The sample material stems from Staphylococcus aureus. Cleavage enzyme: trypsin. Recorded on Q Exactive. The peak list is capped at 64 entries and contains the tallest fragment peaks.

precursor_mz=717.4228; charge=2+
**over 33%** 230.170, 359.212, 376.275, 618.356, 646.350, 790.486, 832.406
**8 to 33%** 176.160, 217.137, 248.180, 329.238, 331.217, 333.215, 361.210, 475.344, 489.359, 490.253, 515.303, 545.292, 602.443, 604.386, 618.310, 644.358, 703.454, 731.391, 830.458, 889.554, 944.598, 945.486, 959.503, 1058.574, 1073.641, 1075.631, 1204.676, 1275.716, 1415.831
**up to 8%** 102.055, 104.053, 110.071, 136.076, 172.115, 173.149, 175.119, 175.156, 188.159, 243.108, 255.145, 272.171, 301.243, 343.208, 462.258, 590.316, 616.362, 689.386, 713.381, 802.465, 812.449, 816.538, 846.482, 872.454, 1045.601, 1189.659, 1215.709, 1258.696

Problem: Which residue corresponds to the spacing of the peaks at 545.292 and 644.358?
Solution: A gap of 99.066 fits valine (V), residue mass 99.068.

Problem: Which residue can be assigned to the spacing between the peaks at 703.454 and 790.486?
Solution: The gap comes to 87.032. The residue that fits is serine (S), residue mass 87.032.

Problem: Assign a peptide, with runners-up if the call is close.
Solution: [+229.1629]-EWVSVEVK[+229.1629] (99%)

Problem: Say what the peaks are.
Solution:
- y_1+, 376.275
- y_2+, 475.344
- y_3+, 604.386
- y_4+, 703.454
- y_5+, 790.486
- y_6+, 889.554
- y_7+, 1075.631
- b_1+, 359.212
- b_2+, 545.292
- b_3+, 644.358
- b_4+, 731.391
- b_5+, 830.458
- b_6+, 959.503
- b_7+, 1058.574
- b_4-H2O+, 713.381
- b_5-H2O+, 812.449
- a_1+, 331.217
- a_3+, 616.362
- a_5+, 802.465
- E immonium, 102.055
- intact tag, 230.170

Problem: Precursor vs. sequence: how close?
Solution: From the calculated m/z, 717.4239, an error of -1.5 ppm follows.

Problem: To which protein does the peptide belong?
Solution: isochorismate synthase (entC, A0A2Y8P147), residues 20 to 27 (not unique: other genes encoding it, 8).